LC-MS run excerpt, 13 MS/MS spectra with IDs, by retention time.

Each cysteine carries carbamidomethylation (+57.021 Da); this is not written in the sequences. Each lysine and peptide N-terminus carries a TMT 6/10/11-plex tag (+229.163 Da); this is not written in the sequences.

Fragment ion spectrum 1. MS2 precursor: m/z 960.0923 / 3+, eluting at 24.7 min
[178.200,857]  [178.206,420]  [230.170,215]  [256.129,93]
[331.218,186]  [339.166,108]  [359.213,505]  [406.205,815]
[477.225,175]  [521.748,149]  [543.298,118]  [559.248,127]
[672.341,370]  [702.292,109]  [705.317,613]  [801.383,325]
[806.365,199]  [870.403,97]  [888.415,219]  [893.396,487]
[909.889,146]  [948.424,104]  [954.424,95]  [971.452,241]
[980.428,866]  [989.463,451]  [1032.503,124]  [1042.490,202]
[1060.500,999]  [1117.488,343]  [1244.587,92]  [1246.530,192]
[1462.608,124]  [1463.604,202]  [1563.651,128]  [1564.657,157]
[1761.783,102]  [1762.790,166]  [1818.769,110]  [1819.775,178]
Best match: EPSEESTAPSATSEEHSSTPSDGSSR (99%)
Calculated mass: 2877.2587 Da
Share of listed intensity explained: 83%
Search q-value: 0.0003
Measured neutral mass: 2877.255 Da
Fragment ions:
230.170,intact tag
256.129,internal APS
331.218,a1
359.213,b1
406.205,y4
543.298,b3
559.248,y11++
672.341,b4
705.317,y7
801.383,b5
806.365,y8
870.403,b6-H2O
888.415,b6
893.396,y9
909.889,y18++
954.424,precursor-NH3+++
971.452,b7-H2O
980.428,y10
989.463,b7
1032.503,a8
1042.490,b8-H2O
1060.500,b8
1117.488,y11
1244.587,b10
1246.530,y12
1462.608,y14
1463.604,y14 M+1
1563.651,y15
1564.657,y15 M+1
1761.783,b15
1762.790,b15 M+1
1818.769,y18
1819.775,y18 M+1

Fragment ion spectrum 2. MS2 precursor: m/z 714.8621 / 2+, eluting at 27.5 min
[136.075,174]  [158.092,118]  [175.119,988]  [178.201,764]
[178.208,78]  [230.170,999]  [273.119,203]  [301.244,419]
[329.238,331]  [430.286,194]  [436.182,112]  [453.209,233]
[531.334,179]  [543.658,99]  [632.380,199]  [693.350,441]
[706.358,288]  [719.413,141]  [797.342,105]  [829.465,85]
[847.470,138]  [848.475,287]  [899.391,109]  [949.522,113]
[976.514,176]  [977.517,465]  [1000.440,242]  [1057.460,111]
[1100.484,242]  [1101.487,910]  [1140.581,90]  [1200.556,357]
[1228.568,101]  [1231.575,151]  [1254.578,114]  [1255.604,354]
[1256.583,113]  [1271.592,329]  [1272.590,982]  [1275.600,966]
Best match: VTTTSQEYDR (99%)
Calculated mass: 1427.7095 Da
Share of listed intensity explained: 40%
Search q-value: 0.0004
Measured neutral mass: 1427.710 Da
Fragment ions:
136.075,immonium Y
158.092,y1-NH3
175.119,y1
230.170,intact tag
273.119,y2-NH3
301.244,a1
329.238,b1
430.286,b2
436.182,y3-NH3
453.209,y3
531.334,b3
632.380,b4
719.413,b5
797.342,y6
829.465,b6-H2O
847.470,b6
976.514,b7
1100.484,y9

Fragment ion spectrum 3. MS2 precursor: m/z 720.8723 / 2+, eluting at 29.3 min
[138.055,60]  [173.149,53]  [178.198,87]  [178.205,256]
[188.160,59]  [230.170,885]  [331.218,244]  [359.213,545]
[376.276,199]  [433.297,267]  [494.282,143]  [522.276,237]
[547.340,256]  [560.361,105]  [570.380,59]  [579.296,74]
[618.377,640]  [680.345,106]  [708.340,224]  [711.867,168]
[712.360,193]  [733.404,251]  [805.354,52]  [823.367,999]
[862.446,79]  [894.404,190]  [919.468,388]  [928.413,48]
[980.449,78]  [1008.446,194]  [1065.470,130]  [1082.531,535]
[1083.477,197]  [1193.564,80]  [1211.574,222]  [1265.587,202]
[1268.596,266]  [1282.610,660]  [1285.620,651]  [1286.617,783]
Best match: EYGEDANGK (99%)
Calculated mass: 1439.7298 Da
Share of listed intensity explained: 65%
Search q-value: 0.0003
Measured neutral mass: 1439.730 Da
Fragment ions:
230.170,intact tag
331.218,a1
359.213,b1
376.276,y1
433.297,y2
494.282,a2
522.276,b2
547.340,y3
579.296,b3
618.377,y4
680.345,a4
708.340,b4
711.867,precursor-H2O++
712.360,precursor-NH3++
733.404,y5
805.354,b5-H2O
823.367,b5
862.446,y6
894.404,b6
919.468,y7
980.449,a7
1008.446,b7
1065.470,b8
1082.531,y8

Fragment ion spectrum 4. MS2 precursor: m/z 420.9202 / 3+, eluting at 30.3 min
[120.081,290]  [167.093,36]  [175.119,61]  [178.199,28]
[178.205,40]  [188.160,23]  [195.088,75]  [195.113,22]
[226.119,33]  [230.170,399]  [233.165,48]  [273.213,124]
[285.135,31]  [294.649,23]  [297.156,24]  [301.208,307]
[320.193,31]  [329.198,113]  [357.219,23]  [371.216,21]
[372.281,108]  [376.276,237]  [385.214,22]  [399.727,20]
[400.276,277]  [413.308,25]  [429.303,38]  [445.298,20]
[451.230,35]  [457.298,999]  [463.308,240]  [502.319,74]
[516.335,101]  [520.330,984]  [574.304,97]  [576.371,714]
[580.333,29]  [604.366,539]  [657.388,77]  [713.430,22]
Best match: AVGFHGSK (99%)
Calculated mass: 1259.7392 Da
Share of listed intensity explained: 90%
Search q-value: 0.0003
Measured neutral mass: 1259.739 Da
Fragment ions:
120.081,immonium F
167.093,internal HG-CO
195.088,internal HG
230.170,intact tag
273.213,a1
285.135,internal FH
301.208,b1
320.193,y4-H2O++
329.198,y4++
371.216,b5++
372.281,a2
376.276,y1
399.727,b6++
400.276,b2
429.303,a3
445.298,y2-H2O
457.298,b3
463.308,y2
502.319,y3-H2O
520.330,y3
576.371,a4
604.366,b4
657.388,y4

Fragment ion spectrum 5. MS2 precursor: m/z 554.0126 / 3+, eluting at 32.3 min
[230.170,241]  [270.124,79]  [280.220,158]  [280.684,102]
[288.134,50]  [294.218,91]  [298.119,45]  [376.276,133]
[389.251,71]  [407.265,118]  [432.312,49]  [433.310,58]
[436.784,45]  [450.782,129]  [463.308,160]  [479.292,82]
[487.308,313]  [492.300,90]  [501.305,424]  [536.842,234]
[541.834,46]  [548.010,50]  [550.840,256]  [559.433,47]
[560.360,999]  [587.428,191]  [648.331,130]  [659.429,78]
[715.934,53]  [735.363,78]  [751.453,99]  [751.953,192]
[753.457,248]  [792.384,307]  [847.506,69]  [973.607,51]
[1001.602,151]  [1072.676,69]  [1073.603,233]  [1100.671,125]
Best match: KPESTVPSK (99%)
Calculated mass: 1659.0176 Da
Share of listed intensity explained: 63%
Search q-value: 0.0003
Measured neutral mass: 1659.016 Da
Fragment ions:
230.170,intact tag
280.684,y3++
294.218,b1++
376.276,y1
407.265,b3++
450.782,b4++
463.308,y2
492.300,b5-H2O++
501.305,b5++
541.834,b6-H2O++
548.010,precursor-H2O+++
550.840,b6++
559.433,a1
560.360,y3
587.428,b1
659.429,y4
847.506,y6
973.607,a5
1001.602,b5
1072.676,a6
1073.603,y8
1100.671,b6

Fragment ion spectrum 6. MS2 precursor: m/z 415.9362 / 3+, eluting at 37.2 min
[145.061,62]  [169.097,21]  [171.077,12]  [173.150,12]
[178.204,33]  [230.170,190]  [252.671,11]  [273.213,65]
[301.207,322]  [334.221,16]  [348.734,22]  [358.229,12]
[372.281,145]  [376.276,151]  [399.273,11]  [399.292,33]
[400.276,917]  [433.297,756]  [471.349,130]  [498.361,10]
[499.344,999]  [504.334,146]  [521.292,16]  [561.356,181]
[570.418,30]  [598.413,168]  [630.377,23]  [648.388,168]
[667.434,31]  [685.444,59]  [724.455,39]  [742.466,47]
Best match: AVVVSGAGK (99%)
Calculated mass: 1244.7858 Da
Share of listed intensity explained: 96%
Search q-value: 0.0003
Measured neutral mass: 1244.787 Da
Fragment ions:
145.061,internal SG
230.170,intact tag
252.671,y3++
273.213,a1
301.207,b1
372.281,a2
376.276,y1
400.276,b2
433.297,y2
471.349,a3
499.344,b3
504.334,y3
561.356,y4
570.418,a4
598.413,b4
630.377,y5-H2O
648.388,y5
667.434,b5-H2O
685.444,b5
724.455,b6-H2O
742.466,b6

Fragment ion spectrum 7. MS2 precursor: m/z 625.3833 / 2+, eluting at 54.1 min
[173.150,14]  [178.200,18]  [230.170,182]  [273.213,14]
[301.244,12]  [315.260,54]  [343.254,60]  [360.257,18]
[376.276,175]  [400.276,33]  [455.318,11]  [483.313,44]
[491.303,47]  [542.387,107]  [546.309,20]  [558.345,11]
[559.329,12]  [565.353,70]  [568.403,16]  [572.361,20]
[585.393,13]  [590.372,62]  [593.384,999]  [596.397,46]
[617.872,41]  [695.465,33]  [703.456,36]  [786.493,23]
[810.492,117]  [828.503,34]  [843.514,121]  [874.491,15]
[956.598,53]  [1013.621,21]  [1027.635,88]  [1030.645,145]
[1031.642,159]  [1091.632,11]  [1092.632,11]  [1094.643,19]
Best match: LGM(+15.99)IVDK (99%)
Calculated mass: 1248.7517 Da
Share of listed intensity explained: 69%
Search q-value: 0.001
Measured neutral mass: 1248.752 Da
Fragment ions:
230.170,intact tag
315.260,a1
343.254,b1
376.276,y1
400.276,b2
483.313,b3-CH4SO
491.303,y2
572.361,y3-H2O
590.372,y3
593.384,precursor-CH4SO++
596.397,b4-CH4SO
695.465,b5-CH4SO
703.456,y4
786.493,y5-CH4SO
810.492,b6-CH4SO
843.514,y6-CH4SO
874.491,b6

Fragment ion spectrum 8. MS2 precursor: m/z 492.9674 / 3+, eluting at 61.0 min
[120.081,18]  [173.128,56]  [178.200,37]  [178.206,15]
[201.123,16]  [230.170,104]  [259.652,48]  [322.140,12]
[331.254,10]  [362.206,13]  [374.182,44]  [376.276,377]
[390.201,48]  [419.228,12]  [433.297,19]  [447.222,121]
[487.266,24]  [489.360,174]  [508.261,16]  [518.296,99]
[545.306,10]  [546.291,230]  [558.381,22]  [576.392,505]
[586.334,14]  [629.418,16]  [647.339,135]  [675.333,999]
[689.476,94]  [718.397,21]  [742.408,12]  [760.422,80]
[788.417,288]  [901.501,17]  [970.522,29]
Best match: CGVEIISLK (99%)
Calculated mass: 1475.8787 Da
Share of listed intensity explained: 92%
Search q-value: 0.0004
Measured neutral mass: 1475.880 Da
Fragment ions:
173.128,internal IS-CO
201.123,internal IS
230.170,intact tag
362.206,a1
376.276,y1
390.201,b1
419.228,a2
447.222,b2
489.360,y2
518.296,a3
546.291,b3
558.381,y3-H2O
576.392,y3
647.339,a4
675.333,b4
689.476,y4
760.422,a5
788.417,b5
901.501,b6
970.522,b7-H2O

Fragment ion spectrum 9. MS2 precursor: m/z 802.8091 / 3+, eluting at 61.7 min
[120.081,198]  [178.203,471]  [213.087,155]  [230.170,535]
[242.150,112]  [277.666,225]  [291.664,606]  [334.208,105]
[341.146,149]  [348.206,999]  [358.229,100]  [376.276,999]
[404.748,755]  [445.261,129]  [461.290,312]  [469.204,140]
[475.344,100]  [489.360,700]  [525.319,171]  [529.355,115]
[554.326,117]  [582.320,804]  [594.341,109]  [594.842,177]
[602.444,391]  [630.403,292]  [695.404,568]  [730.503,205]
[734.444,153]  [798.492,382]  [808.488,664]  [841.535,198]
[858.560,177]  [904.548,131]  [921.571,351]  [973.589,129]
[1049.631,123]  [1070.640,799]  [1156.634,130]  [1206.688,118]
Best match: QSHLLLQSSLPDQQLLK (99%)
Calculated mass: 2405.4048 Da
Share of listed intensity explained: 80%
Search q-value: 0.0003
Measured neutral mass: 2405.405 Da
Fragment ions:
213.087,internal PD
230.170,intact tag
242.150,internal LQ
291.664,b3++
341.146,internal PDQ
348.206,b4++
358.229,b1
376.276,y1
404.748,b5++
445.261,b2
461.290,b6++
469.204,internal PDQQ
489.360,y2
525.319,b7++
554.326,a3
582.320,b3
602.444,y3
695.404,b4
730.503,y4
808.488,b5
841.535,y5-NH3
858.560,y5
904.548,b6-NH3
921.571,b6
973.589,y6
1049.631,b7
1070.640,y7

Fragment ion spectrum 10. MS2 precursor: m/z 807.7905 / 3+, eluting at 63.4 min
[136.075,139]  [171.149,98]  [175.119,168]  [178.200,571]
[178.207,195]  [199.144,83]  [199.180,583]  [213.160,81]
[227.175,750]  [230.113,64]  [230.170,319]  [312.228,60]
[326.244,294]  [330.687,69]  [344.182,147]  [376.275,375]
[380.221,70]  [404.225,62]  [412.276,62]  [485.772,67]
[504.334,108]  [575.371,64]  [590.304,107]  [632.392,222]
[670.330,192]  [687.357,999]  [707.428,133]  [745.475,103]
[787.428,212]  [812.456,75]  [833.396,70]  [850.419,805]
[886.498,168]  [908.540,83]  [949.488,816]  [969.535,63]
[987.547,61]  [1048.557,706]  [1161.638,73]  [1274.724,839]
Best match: HTGYVVTQLDGLYLGAQK (99%)
Calculated mass: 2420.3469 Da
Share of listed intensity explained: 19%
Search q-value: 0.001
Measured neutral mass: 2420.350 Da
Fragment ions:
136.075,immonium Y
230.170,intact tag
376.275,y1
504.334,y2
575.371,y3
632.392,y4
745.475,y5
787.428,b5
886.498,b6
908.540,y6
969.535,b7-H2O
987.547,b7

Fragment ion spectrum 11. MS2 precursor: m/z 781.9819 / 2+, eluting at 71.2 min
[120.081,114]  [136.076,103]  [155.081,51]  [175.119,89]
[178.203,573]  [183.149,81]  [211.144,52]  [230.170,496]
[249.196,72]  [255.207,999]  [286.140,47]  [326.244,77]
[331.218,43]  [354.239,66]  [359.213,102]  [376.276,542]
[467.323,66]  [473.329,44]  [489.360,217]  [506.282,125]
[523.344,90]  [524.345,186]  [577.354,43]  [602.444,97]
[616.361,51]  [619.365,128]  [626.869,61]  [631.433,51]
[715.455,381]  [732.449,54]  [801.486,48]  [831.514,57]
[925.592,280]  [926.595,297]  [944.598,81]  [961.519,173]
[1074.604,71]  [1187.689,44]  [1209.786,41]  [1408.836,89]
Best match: EFIINDILK (99%)
Calculated mass: 1561.9485 Da
Share of listed intensity explained: 42%
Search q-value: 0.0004
Measured neutral mass: 1561.949 Da
Fragment ions:
120.081,immonium F
230.170,intact tag
331.218,a1
359.213,b1
376.276,y1
489.360,y2
506.282,b2
602.444,y3
619.365,b3
732.449,b4
831.514,y5
926.595,y6-H2O
944.598,y6
961.519,b6
1074.604,b7
1187.689,b8

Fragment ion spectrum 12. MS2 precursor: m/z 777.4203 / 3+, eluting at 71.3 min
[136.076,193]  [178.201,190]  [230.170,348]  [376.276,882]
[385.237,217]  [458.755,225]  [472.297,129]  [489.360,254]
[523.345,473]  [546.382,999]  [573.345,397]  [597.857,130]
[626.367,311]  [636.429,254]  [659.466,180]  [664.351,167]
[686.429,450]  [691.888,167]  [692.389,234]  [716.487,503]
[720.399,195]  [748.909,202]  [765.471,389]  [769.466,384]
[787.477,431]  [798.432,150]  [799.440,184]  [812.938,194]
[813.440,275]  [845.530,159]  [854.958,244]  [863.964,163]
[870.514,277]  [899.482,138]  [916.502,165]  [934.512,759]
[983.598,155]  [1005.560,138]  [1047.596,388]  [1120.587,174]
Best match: IETITM(+15.99)IYDCEGLGLK (99%)
Calculated mass: 2329.2315 Da
Share of listed intensity explained: 62%
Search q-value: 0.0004
Measured neutral mass: 2329.239 Da
Fragment ions:
136.076,immonium Y
230.170,intact tag
376.276,y1
472.297,b2
489.360,y2
546.382,y3
573.345,b3
659.466,y4
686.429,b4
716.487,y5
769.466,b5-H2O
787.477,b5
845.530,y6
870.514,b6-CH4SO
916.502,b6-H2O
934.512,b6
983.598,b7-CH4SO
1005.560,y7
1047.596,b7
1120.587,y8

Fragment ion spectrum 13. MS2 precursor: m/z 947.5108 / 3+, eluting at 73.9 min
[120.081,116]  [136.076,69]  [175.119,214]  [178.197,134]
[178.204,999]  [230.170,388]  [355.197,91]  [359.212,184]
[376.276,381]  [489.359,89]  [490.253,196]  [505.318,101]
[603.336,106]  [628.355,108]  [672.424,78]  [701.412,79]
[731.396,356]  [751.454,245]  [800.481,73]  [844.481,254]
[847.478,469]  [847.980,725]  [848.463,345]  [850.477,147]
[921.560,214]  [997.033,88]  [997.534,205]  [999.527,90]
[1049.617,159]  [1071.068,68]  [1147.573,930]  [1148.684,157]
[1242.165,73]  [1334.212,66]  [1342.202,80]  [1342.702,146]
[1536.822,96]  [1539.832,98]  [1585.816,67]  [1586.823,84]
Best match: EMIQLPGTRPILDPSDFLGLQDR (90%)
Calculated mass: 2839.5105 Da
Share of listed intensity explained: 56%
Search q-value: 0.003
Measured neutral mass: 2839.511 Da
Fragment ions:
120.081,immonium F
175.119,y1
230.170,intact tag
359.212,b1
490.253,b2
603.336,b3
628.355,b9++
731.396,b4
844.481,b5
847.478,b13++
847.980,b13++ M+1
848.463,y7
997.033,b16++
997.534,b16++ M+1
1147.573,y10
1585.816,y14
1586.823,y14 M+1

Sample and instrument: The sample is from Mus musculus. Sample details: run type: fraction series; material: liver; genotype: Hlcs floxed; time: 24 h fasted; tmt mix: eGFP-injected control and iCre-injected Hlcs liver knockout; fraction: 9. Peptides were produced with trypsin as the protease. Measured on Orbitrap Fusion Lumos (HCD).